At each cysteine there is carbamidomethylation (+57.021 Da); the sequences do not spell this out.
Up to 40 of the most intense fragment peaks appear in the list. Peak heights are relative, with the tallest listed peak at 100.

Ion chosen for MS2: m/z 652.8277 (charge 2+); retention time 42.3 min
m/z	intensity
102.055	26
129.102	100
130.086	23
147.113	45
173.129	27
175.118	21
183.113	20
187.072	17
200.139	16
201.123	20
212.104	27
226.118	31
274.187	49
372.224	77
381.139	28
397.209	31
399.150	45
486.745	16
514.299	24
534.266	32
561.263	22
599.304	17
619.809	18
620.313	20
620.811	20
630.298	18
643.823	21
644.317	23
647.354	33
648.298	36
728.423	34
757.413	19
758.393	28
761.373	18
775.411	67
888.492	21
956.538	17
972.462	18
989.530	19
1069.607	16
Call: EGETIQIHSYK [secure, 99%]
Molecular formula: C57H89N15O20
Calculated monoisotopic mass: 1303.6408 Da
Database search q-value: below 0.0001
From protein: Nucleoside triphosphate/diphosphate phosphatase (BATR1942_01915, A0ABN3ZB24)
Location: 6-16
Organism: Bacillus atrophaeus
Order taken from the database: E1-G2, S9-Y10
Peak labels: a(1) = 102.06, y(1)-H2O = 129.10, y(1)-NH3 = 130.09, y(1) = 147.11, b(2) = 187.07, y(3) = 397.21, b(4)-H2O = 399.15, y(4) = 534.27, precursor-H2O++ = 643.82, precursor-NH3++ = 644.32, y(5) = 647.35, y(6)-H2O = 757.41, y(6)-NH3 = 758.39, y(6) = 775.41, y(7) = 888.49, y(8) = 989.53

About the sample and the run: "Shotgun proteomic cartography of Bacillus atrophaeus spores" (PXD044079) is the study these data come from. The sample was obtained from Bacillus atrophaeus ATCC 9372. Conditions of this sample: strain: ATCC 9372; material: spores; extract: SDS-PAGE single band, trypsin digest. The digestion used trypsin. Acquisition instrument: Q Exactive HF.